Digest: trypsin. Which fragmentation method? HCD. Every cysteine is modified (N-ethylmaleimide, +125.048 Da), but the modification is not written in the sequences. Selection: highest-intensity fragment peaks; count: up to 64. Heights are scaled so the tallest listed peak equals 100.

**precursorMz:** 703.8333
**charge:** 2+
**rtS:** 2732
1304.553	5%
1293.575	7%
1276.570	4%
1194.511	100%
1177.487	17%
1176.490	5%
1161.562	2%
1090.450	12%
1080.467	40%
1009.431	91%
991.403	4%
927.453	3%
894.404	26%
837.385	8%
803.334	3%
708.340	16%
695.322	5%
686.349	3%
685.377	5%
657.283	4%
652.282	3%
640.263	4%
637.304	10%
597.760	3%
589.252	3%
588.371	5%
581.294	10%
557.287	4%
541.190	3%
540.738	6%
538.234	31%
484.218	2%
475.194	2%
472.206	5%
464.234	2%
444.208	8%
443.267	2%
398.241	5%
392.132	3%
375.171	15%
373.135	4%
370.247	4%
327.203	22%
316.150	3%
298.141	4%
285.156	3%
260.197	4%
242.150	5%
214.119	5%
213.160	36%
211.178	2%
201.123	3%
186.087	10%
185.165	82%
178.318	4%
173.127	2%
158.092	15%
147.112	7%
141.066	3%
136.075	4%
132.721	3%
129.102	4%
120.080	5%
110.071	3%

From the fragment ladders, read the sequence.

Precursor m/z 703.8333 at 2+ works out to 1405.652 Da neutral mass.

Reading from the C-terminal end, the y series starts at water plus a proton (19.018):
y1 147.112: +128.094 = K
y2 375.171: +228.059 = C(+125.05)
y3 538.234: +163.063 = Y
y4 637.304: +99.070 = V
y5 708.340: +71.036 = A
y6 837.385: +129.045 = E
y7 894.404: +57.019 = G
y8 1009.431: +115.027 = a gap consistent with D
y9 1080.467: +71.036 = A
y10 1194.511: +114.044 = N
y11 1293.575: +99.064 = V
Subtracting the last y ion from MH+: 113.08 = L/I

b series read N-terminus first; origin at a proton (1.007):
b2 213.160: +212.153 = a gap, perhaps L/I + V
b3 327.203: +114.043 = N
b4 398.241: +71.038 = A

These steps get as far as LVNA(115.027 Da)GEAVYCK, leaving the gaps open. L = Leu or Ile.

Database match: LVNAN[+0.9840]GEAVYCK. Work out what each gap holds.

The gap of 115.027 is N[+0.9840], calculated 115.027.
Its calculated mass is 1405.655 Da, and the precursor gives 1405.652.

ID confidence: 0.99
Assignments: [(147.112, "y1"), (375.171, "y2"), (538.234, "y3"), (637.304, "y4"), (708.340, "y5"), (837.385, "y6"), (894.404, "y7"), (1009.431, "y8"), (1080.467, "y9"), (540.738, "y9^2"), (1194.511, "y10"), (597.760, "y10^2"), (1293.575, "y11"), (213.160, "b2"), (327.203, "b3"), (398.241, "b4"), (129.102, "y1-H2O"), (1177.487, "y10-NH3"), (185.165, "a2"), (370.247, "a4"), (695.322, "prec-NH3^2"), (158.092, "int NA-CO"), (186.087, "int NA"), (214.119, "int VN"), (285.156, "int VNA"), (373.135, "int AN[+0.9840]GE"), (136.075, "Y immonium")]